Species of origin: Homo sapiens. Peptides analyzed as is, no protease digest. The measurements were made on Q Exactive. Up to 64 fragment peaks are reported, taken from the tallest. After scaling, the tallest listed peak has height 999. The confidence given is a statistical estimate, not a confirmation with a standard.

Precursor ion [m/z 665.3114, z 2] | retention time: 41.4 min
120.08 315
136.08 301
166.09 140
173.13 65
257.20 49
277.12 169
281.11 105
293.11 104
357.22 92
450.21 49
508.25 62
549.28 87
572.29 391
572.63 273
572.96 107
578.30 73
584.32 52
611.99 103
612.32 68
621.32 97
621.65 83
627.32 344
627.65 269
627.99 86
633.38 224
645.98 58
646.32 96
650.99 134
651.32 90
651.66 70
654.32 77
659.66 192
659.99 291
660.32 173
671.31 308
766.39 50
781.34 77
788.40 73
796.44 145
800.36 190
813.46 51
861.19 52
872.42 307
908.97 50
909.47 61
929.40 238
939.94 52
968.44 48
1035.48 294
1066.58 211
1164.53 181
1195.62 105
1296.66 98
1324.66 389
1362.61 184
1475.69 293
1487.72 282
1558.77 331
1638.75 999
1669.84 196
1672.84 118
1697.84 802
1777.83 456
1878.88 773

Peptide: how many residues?
Length: 11 residues.

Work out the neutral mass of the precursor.
Result 1328.608 Da; calc: (m/z − 1.00728) × 2.

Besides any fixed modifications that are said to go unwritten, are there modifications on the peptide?
Nope.

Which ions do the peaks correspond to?
166.09 [y1]; 781.34 [y6]; 549.28 [b5]; 646.32 [b6]; 872.42 [b8]; 1035.48 [b9]; 1164.53 [b10]; 277.12 [y2-H2O]; 120.08 [imm(F)]; 136.08 [imm(Y)]

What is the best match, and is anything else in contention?
VPHTNPPEYEF (99%)

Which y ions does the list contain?
y1 and y6.

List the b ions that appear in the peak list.
b5, b6, b8, b9 and b10.

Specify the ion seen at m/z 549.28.
The identity of the m/z 549.28 peak is b5: the first 5 residues (VPHTN), charge 1+.